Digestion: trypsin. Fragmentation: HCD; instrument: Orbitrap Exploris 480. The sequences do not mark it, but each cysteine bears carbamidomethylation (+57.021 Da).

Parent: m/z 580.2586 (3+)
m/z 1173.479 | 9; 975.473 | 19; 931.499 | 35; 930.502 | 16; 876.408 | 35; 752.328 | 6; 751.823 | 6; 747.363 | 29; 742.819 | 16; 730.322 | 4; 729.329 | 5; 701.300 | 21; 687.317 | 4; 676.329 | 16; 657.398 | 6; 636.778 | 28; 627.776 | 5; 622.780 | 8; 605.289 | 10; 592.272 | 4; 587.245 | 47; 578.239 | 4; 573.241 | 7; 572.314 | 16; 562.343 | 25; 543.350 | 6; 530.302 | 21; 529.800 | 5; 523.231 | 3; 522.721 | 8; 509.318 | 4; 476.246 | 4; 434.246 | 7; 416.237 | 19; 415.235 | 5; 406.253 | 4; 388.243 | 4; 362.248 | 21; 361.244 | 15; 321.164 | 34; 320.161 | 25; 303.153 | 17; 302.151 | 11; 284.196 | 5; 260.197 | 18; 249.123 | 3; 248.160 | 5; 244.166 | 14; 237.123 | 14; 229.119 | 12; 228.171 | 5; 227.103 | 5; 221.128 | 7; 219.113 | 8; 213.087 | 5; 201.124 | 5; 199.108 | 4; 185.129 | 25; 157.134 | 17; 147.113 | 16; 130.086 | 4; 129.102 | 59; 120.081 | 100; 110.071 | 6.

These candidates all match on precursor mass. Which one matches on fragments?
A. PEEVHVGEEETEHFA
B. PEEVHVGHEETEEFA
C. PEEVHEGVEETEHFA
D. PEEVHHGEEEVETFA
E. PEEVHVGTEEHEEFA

D: PEEVHHGEEEVETFA.

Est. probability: 99%
Assignments:
- y(2)+, 237.123
- b(2)+, 227.103
- b(5)+, 592.272
- b(6)+, 729.329
- b(9)++, 522.721
- b(10)+, 1173.479
- b(10)++, 587.245
- b(11)++, 636.778
- b(12)++, 701.300
- b(13)++, 751.823
- y(2)-H2O+, 219.113
- y(3)-H2O+, 320.161
- b(10)-H2O++, 578.239
- b(11)-H2O++, 627.776
- b(13)-H2O++, 742.819
- a(2)+, 199.108
- Imm-H, 110.071
- Imm-F, 120.081
- b(13)++ isotope, 752.328